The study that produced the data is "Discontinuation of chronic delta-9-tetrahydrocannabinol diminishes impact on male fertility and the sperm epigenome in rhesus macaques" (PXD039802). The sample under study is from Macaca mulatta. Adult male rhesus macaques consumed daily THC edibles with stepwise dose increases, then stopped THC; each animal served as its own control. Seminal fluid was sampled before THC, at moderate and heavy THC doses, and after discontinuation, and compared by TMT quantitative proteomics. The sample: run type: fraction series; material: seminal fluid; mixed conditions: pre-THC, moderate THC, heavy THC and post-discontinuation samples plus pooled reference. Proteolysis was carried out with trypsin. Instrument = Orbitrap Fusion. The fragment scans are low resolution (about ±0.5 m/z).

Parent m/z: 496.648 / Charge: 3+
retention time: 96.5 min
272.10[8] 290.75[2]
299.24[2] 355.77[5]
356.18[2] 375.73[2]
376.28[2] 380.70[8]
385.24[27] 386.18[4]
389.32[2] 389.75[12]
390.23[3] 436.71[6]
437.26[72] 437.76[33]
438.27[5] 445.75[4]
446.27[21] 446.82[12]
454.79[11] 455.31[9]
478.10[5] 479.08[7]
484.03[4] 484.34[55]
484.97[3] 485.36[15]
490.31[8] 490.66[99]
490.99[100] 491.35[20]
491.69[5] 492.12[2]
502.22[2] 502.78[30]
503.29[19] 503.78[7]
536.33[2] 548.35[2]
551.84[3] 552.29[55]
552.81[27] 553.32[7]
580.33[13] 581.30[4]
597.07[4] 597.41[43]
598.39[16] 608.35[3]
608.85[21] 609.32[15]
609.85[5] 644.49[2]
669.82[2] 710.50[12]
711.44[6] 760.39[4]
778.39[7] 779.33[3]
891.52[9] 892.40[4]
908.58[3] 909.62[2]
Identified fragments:
  272.10 y2 +PR
  385.24 y3 +L
  484.34 y4 +V
  597.41 y5 +L
  710.50 y6 +L
  355.77 y6++
  908.58 y8 +PT
  454.79 y8++
  580.33 b2 +(+304.21)-FQ
  778.39 b4 +PT
  389.75 b4++
  891.52 b5 +L
  502.78 b6++ +L
  552.81 b7++ +V
  608.85 b8++ +L
  760.39 b4-H2O
  437.26 b5-H2O++
  490.99 parent-H2O+++
  386.18 y3 iso1
  581.30 b2 iso1
  598.39 y5 iso1
  711.44 y6 iso1
  779.33 b4 iso1
  892.40 b5 iso1
  909.62 y8 iso1
Assignment: (+304.21)-FQPTLLVLPR
P(correct): 99%
Alternative assignments: -
Modified residues: a TMTpro tag on the N-terminus; Calculated mass: 1486.9196 Da; Bond coverage: 6 of 9; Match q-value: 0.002; Observed mass: 1486.922 Da